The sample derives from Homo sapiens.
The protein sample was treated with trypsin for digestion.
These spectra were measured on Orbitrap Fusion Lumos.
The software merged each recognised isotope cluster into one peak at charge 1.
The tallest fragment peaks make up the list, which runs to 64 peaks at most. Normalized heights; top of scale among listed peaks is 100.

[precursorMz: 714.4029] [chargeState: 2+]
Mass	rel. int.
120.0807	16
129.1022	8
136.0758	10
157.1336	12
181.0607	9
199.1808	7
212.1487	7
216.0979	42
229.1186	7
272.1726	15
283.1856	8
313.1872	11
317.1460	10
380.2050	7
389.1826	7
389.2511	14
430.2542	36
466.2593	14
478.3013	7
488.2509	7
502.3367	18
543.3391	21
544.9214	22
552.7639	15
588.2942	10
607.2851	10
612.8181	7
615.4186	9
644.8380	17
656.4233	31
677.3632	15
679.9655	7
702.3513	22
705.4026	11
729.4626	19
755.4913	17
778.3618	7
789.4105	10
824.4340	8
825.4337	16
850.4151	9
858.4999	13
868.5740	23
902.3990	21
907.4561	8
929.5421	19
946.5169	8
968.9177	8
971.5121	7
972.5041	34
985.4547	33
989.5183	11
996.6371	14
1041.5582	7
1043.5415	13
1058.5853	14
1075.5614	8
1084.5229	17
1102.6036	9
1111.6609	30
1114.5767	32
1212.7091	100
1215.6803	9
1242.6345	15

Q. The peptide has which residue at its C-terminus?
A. K, lysine.

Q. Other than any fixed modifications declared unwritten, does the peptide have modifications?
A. Yes, as follows: a heavy SILAC label on K13.

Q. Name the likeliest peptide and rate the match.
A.
  SQTDQLVLIFAGK[Label:13C(6)15N(2)], probability 0.99

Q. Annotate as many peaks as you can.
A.
imm F 120.08
y2 212.15
b2 216.10
y3 283.19
b3 317.15
y4 430.25
y5 543.34
y6 656.42
p-H2O^2+ 705.40
y7 755.49
y8 868.57
y9 996.64
y10 1111.66
y11 1212.71

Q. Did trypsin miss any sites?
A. No site was missed.